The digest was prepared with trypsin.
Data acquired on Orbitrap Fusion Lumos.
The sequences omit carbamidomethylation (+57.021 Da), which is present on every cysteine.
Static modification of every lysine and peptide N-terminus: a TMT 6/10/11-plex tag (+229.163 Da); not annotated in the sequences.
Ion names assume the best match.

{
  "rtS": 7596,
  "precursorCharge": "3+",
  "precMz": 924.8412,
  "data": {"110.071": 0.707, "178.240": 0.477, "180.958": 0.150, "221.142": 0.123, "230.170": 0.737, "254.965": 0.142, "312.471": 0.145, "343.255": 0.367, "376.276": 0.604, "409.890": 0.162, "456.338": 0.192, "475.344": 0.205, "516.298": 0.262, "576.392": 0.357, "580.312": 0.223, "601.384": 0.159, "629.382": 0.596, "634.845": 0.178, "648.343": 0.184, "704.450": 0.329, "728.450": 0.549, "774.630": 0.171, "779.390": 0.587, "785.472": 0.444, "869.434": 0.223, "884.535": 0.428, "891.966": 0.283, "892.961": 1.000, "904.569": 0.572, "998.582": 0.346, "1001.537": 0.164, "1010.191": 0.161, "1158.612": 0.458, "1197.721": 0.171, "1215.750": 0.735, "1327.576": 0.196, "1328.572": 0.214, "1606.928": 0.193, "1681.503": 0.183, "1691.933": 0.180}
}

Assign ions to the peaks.
y1 at 376.276, y2 at 475.344, y3 at 576.392, y4 at 704.450, y6 at 904.569, y9 at 1215.750, b4 at 516.298, b5 at 629.382, b6 at 728.450, b7 at 785.472, b8 at 884.535, b9 at 998.582, b10 at 1158.612, b11^2+ at 648.343, b13^2+ at 779.390, b15-H2O^2+ at 869.434, a5 at 601.384, Imm-H at 110.071, tag ion at 230.170

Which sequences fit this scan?
AGASIVGVNCHFDPTISLQTVK
Assignment confidence: 99%
Close rivals: none